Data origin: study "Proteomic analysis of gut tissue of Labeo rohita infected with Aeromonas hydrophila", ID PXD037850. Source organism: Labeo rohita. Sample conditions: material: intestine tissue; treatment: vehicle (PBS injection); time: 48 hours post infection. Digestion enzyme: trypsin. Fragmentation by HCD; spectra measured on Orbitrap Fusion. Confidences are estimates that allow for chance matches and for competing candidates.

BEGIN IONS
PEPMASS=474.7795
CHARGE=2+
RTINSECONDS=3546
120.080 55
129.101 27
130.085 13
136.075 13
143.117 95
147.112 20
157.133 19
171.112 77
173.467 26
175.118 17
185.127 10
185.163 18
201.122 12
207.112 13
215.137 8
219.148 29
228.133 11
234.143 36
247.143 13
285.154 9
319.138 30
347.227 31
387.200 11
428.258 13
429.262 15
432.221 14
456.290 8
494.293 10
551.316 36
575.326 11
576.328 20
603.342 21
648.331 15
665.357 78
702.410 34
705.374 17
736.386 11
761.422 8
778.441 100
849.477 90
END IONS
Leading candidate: VALNGFLSK
Assignment confidence: confident
Mods: none | Formula: C44H73N11O12 | Calculated monoisotopic mass: 947.5440 Da | Error: +0.5 ppm | Matched intensity: 73% | Bond coverage: 8 of 8 | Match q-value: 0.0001 | Protein: ATP synthase peripheral stalk subunit OSCP, mitochondrial (ROHU_018661, A0A498NAQ8) | Residues: 156-164 | Organism: Labeo rohita | Neutral mass: 947.544 Da
Assigned peaks: 147.112 (y(1) +K); 234.143 (y(2) +S); 347.227 (y(3) +L); 494.293 (y(4) +F); 551.316 (y(5) +G); 665.357 (y(6) +N); 778.441 (y(7) +L); 849.477 (y(8) +A); 171.112 (b(2) +VA); 129.101 (y(1)-H2O); 130.085 (y(1)-NH3); 648.331 (y(6)-NH3); 761.422 (y(7)-NH3); 143.117 (a(2)); 157.133 (int. AL-CO); 185.127 (int. AL); 201.122 (int. LS); 228.133 (int. LN); 285.154 (int. LNG); 319.138 (int. NGF); 432.221 (int. LNGF); 120.080 (imm F)